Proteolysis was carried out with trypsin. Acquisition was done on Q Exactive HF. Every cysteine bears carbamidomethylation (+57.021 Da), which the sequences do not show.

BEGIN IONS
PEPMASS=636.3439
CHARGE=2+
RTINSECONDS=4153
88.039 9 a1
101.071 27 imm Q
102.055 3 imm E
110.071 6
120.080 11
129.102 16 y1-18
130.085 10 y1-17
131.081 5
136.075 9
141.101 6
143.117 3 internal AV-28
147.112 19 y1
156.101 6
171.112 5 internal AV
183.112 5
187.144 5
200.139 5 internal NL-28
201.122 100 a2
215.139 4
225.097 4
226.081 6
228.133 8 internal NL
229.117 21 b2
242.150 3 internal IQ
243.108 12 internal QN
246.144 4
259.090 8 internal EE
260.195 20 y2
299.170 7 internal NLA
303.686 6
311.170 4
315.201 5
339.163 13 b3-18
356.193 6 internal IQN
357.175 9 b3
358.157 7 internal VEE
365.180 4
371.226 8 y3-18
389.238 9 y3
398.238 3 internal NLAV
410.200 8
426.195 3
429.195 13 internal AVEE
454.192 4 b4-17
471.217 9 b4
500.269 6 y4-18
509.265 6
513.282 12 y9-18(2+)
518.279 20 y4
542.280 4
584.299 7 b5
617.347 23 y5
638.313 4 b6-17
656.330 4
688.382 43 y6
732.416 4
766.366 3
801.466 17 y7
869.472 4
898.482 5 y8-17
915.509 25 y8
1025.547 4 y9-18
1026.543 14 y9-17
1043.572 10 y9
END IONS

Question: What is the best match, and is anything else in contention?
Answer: DIQNLAVEEIK (confidence 99%)

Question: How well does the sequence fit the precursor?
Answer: Theoretical m/z 636.3457; mass error -2.9 ppm.

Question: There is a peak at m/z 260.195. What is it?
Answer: m/z 260.195 corresponds to y2, i.e. the last 2 residues (IK), charge 1+.